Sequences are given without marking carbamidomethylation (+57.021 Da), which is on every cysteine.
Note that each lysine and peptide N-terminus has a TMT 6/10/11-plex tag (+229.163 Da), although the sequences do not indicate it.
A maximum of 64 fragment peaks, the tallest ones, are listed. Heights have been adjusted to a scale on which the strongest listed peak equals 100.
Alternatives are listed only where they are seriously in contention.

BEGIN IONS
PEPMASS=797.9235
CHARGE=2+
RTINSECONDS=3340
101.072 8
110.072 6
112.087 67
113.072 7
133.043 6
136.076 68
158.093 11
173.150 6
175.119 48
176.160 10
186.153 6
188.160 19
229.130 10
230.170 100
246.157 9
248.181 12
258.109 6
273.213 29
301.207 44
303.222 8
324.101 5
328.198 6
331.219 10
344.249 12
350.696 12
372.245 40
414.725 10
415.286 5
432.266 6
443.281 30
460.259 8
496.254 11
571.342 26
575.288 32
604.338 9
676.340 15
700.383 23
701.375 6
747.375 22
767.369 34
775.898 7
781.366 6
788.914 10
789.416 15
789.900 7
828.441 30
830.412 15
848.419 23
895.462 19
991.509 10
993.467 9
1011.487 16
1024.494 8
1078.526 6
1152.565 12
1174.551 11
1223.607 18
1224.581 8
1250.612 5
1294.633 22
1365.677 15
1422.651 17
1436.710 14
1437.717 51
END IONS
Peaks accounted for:
175.119,y1
246.157,y2
604.338,y6
895.462,y8
1024.494,y9
1152.565,y10
1223.607,y11
1294.633,y12
301.207,b1
372.245,b2
443.281,b3
571.342,b4
700.383,b5
828.441,b6
991.509,b7
1078.526,b8
1250.612,b10
158.093,y1-NH3
229.130,y2-NH3
328.198,y3-NH3
273.213,a1
344.249,a2
415.286,a3
788.914,p-H2O++
789.416,p-NH3++
258.109,internal-QE
101.072,imm Q
112.087,imm R-NH3
136.076,imm Y
230.170,intact tag
Sequence: AAAQEQYSTAVAR
Posterior probability: 0.99
Also possible: none
Share of listed intensity explained: 61% | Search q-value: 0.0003 | Precursor neutral mass: 1593.832 Da | Residues whose order the peaks leave open: T9-A10

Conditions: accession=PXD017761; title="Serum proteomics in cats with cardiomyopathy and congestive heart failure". The origin of the sample is Felis catus. Sample details: material: serum. Digest: trypsin. Instrument used: Q Exactive.